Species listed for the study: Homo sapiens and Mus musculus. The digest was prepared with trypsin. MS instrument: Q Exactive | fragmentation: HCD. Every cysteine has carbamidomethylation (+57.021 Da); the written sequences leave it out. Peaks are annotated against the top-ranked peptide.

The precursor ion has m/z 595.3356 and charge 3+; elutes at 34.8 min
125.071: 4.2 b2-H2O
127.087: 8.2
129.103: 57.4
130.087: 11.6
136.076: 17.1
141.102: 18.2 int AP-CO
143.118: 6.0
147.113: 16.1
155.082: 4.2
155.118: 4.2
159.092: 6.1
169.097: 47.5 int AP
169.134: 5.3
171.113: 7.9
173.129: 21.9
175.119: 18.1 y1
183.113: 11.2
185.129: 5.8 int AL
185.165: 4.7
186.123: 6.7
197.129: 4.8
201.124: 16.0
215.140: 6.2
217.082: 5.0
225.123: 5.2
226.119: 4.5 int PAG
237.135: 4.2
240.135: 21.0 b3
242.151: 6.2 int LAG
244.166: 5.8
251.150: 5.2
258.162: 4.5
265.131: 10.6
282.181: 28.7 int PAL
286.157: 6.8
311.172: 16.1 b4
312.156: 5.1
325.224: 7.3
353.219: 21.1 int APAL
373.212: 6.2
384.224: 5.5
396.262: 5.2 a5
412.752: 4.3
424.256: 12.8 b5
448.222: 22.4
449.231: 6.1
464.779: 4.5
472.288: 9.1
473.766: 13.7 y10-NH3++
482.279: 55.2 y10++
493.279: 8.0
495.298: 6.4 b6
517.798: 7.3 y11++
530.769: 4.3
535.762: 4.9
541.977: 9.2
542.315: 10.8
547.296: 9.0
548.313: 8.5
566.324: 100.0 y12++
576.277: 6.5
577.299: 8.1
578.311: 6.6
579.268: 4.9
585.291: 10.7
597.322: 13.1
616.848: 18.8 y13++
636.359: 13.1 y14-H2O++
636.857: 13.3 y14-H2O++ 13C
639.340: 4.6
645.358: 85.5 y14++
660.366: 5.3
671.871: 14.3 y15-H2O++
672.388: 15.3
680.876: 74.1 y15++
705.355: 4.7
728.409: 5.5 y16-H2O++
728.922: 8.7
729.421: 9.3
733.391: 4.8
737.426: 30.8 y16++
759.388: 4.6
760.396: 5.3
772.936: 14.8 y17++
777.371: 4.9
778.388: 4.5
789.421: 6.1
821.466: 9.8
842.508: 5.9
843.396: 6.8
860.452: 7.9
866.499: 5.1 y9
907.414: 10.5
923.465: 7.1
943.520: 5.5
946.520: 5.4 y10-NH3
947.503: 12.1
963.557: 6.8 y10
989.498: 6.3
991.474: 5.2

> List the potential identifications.
AAPALAGTPAPPAGAARPAR [0.98]